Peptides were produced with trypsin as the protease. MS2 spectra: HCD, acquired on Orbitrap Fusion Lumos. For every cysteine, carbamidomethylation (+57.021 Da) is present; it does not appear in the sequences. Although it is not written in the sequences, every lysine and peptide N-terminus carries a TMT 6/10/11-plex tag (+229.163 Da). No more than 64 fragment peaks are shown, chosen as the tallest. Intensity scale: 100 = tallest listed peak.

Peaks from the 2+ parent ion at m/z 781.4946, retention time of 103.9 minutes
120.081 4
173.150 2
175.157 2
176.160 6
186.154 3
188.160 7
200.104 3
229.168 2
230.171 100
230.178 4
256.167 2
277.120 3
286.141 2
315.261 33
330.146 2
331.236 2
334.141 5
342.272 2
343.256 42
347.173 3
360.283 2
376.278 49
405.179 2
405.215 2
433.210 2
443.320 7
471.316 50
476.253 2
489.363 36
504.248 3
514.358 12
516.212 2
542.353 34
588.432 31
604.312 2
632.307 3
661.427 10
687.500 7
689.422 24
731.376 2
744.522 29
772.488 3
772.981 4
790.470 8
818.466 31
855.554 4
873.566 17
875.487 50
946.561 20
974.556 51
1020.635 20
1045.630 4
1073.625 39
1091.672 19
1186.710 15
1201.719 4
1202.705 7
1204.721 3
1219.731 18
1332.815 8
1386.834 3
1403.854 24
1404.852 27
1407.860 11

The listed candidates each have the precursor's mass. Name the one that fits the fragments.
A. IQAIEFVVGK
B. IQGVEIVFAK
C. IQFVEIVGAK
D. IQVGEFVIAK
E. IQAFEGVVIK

E, peptide IQAFEGVVIK. Matching the b and y ions to the spectrum gives 8 for A, 6 for B, 6 for C, 6 for D and 18 for E.

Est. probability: 0.99
Matched peaks:
230.171	whole tag
974.556	b7
471.316	b2
875.487	b6
376.278	y1
343.256	b1
1073.625	b8
489.363	y2
542.353	b3
315.261	a1
818.466	b5
588.432	y3
744.522	y5
689.422	b4
946.561	a7
1020.635	y7
1091.672	y8
1219.731	y9
873.566	y6
1186.710	b9
514.358	a3
661.427	a4
790.470	a5
1202.705	y9-17
443.320	a2
687.500	y4
334.141	internal FEG
120.081	imm. F
855.554	y6-18
772.981	parent-17^2
1045.630	a8
1201.719	y9-18
772.488	parent-18^2
347.173	internal QAF
277.120	internal FE
200.104	internal QA
433.210	internal FEGV
405.179	internal AFEG
286.141	internal EGV
256.167	internal GVV